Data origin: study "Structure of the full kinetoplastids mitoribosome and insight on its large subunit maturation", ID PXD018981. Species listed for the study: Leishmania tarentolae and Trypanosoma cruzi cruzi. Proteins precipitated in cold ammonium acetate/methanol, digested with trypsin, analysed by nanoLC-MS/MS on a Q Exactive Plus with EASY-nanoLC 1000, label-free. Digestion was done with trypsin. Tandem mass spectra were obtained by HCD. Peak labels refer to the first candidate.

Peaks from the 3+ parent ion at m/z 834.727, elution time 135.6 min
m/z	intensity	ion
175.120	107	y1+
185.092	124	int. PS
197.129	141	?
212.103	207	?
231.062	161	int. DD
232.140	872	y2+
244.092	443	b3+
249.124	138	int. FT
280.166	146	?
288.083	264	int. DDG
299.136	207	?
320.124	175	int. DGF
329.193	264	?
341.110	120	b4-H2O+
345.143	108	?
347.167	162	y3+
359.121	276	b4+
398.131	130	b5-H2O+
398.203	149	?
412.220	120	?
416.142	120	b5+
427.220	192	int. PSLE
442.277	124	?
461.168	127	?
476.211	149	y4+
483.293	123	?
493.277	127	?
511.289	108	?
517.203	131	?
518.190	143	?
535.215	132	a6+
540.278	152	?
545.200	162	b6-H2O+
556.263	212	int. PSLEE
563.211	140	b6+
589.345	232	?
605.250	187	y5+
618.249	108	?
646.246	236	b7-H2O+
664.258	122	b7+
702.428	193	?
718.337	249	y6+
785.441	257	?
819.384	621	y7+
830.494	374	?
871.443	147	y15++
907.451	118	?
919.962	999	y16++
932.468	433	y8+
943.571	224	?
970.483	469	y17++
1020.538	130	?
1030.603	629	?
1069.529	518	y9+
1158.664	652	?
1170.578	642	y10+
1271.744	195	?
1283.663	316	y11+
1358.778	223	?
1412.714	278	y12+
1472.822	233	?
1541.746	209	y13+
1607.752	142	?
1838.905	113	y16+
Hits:
1) GADDGFTPSLEELTHLTLEEDGR (confidence 0.99)
PTMs: none
Chemical formula: C106H164N28O42
Monoisotopic mass: 2501.1558 Da
Explained intensity: 61%
Backbone bonds with an ion: 19 of 22
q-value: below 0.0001
From protein: [acyl-carrier-protein] S-malonyltransferase (LtaPh_3535100, A0A640KTC9)
Position in protein: 312-334
Precursor neutral mass: 2501.159 Da
Stretches of unproven order: G1-D3, S9-L10